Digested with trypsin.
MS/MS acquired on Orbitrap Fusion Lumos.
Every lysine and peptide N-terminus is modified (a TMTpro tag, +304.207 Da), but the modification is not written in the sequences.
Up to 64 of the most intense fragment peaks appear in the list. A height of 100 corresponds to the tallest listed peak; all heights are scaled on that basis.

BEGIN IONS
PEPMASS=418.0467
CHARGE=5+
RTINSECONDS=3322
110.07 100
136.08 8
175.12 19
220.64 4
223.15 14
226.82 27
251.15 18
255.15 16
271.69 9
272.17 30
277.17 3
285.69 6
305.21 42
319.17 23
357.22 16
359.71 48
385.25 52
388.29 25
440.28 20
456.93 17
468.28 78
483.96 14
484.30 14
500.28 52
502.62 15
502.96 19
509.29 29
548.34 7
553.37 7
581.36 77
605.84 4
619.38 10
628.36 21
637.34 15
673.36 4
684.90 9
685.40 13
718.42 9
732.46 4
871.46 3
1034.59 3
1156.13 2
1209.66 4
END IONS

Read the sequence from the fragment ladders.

The neutral mass calculated from the precursor m/z 418.0467 and charge 5+ is 2085.197 Da.

Series: y; read from: C-terminus; start: water plus a proton (19.018):
y1 175.12: +156.10 = R
y2 272.17: +97.05 = P
y3 385.25: +113.08 = L/I
y4 500.28: +115.03 = D
y5 637.34: +137.06 = H
Last y ion to MH+: 1448.86 = an unresolved gap

b-ion ladder, read starting at the N-terminus, from a single proton (1.007):
b1 468.28: +467.27 = Y with the terminal +304.21
b2 581.36: +113.08 = L/I
b3 718.42: +137.06 = H

Across the two ladders, b 718.42 to the complement of y 637.34: 731.45 = an unresolved gap

Reading, N- to C-terminus: YLH<731.45>HDLPR (unresolved stretches are given as masses). I and L are not distinguished.

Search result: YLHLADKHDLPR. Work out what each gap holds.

731.45 = LADK(tmtpro) (calculated 731.450)
Calculated mass 2085.198 Da; observed 2085.197 Da.

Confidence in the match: confident, 99%
Ions assigned: immonium H 110.07, b1 468.28, b2 581.36, y4 500.28, y3 385.25, b3++ 359.71, cleaved tag 305.21, y2 272.17, b6++ 509.29, y5++ 319.17, y8++ 628.36, a1 440.28, y10+++ iso1 502.96, y1 175.12, LH internal 251.15, y9+++ 456.93, y2-NH3 255.15, y6+++ 357.22, y5 637.34, y10+++ 502.62, b7+++ iso1 484.30, b7+++ 483.96, LH-CO internal 223.15, DKH internal 685.40, ADK internal 619.38, b3 718.42, y9++ 684.90, immonium Y 136.08, a2 553.37, DK internal 548.34, LADK internal 732.46